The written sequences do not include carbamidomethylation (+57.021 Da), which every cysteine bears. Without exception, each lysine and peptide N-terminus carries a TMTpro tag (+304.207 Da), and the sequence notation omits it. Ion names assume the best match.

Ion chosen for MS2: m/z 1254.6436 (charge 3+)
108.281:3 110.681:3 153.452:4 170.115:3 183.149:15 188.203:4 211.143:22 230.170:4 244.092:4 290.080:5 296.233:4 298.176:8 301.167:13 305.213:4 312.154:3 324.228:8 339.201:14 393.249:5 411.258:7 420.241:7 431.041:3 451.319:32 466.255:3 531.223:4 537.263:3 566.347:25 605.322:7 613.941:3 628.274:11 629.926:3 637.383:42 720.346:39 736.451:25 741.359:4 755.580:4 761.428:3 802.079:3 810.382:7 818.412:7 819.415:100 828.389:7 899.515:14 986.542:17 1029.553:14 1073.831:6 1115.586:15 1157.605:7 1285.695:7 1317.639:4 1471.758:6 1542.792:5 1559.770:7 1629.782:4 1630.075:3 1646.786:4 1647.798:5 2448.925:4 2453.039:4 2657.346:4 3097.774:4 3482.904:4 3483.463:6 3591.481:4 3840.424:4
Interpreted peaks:
451.319 → y1 +K
566.347 → y2 +D
637.383 → y3 +A
736.451 → y4 +V
899.515 → y5 +Y
986.542 → y6 +S
1115.586 → y7 +E
1285.695 → y9 +GL
1471.758 → y11 +GE
1542.792 → y12 +A
420.241 → b1 +D
605.322 → b3 +AN
720.346 → b4 +D
819.415 → b5 +V
1029.553 → b7 +PI
1157.605 → b8 +Q
1317.639 → b9 +C
1559.770 → b11 +EI
1646.786 → b12 +S
1629.782 → b12-NH3
183.149 → int. PI-CO
211.143 → int. PI
244.092 → int. GEG
290.080 → int. CE
298.176 → int. ISP
312.154 → int. DVP
324.228 → int. PLI
339.201 → int. PIQ
411.258 → int. ISPL
531.223 → int. IQCE
628.274 → int. PIQCE
741.359 → int. PIQCEI
305.213 → whole tag
1647.798 → b12 M+1
Best match: DANDVPIQCEISPLISYAGEGLESYVADK (very strong, 99%)
Precursor error: +2.3 ppm; Intensity explained: 79%; Backbone bonds with an ion: 19 of 28; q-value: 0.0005; From protein: UDP-N-acetylhexosamine pyrophosphorylase (UAP1, Q16222); Location: 473-501

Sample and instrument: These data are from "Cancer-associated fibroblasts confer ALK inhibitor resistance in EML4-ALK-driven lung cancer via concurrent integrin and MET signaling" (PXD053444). The sample under study is from Homo sapiens. Recorded for this sample: run type: fraction series; extract: whole proteome (no phospho-enrichment); tmt channels: vehicle (DMSO) or ALK inhibitor (AL1), monoculture or coculture with fibroblasts, 4 replicates each; fraction: 11. Protein digestion was performed with trypsin. Tandem mass spectra were obtained on Q Exactive by means of HCD fragmentation.